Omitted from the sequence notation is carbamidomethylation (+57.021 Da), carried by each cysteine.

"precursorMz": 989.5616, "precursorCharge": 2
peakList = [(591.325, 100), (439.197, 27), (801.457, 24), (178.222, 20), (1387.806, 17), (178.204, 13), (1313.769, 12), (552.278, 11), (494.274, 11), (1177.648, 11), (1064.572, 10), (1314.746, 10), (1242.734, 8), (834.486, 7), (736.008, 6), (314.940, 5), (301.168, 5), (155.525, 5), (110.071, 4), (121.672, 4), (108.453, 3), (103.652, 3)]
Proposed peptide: FYQLLAEKALPLPPHLQ (99%)
Mods: none; Calculated mass: 1977.1088 Da; Precursor error: -0.1 ppm; Cleavages seen: 9 of 16; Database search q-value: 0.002; Peptide ends: one end was not made by the enzyme; Stretches of unproven order: F1-Y2, E7-A9, P11-L12, P14-Q17
Peaks accounted for:
494.274 → y(4)
591.325 → y(5) +P
801.457 → y(7) +PL
1242.734 → y(11)
1313.769 → y(12) +A
834.486 → y(15)++ +QLL
439.197 → b(3) +FYQ
552.278 → b(4) +L
1064.572 → b(9)
1177.648 → b(10) +L
1387.806 → b(12) +PL
110.071 → imm H

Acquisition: Data were collected with HCD fragmentation on Orbitrap Fusion ETD. These are synthetic peptides, not a digest.